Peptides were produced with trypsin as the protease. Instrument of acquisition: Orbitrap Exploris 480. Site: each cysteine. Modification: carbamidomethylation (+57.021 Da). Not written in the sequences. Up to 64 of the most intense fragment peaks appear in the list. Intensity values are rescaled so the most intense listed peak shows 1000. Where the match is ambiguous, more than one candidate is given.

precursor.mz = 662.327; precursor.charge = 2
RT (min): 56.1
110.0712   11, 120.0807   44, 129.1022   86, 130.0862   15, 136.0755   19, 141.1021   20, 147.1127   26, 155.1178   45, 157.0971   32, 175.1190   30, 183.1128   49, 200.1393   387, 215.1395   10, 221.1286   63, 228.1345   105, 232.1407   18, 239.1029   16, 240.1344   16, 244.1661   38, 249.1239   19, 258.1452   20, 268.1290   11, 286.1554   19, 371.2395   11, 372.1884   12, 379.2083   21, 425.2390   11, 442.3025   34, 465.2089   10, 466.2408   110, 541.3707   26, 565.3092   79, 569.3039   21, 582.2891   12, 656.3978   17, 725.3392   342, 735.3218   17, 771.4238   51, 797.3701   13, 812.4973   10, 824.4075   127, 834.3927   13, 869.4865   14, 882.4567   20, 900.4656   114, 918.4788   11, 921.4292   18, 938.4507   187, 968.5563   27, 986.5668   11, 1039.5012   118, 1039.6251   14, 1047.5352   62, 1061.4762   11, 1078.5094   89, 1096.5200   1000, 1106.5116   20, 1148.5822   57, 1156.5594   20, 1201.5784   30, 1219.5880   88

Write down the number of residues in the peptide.
Peptide length = 12 residues.

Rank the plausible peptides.
NIGTNVCVSFGR (confident, 99%)

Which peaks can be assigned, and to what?
1096.5200: y10
200.1393: a2
725.3392: y6
938.4507: y8
824.4075: y7
1039.5012: y9
466.2408: y4
228.1345: b2
1078.5094: y10-H2O
565.3092: y5
120.0807: imm F
175.1190: y1
379.2083: y3
232.1407: y2
921.4292: y8-NH3
582.2891: b6-NH3
372.1884: internal GTNV
268.1290: b3-NH3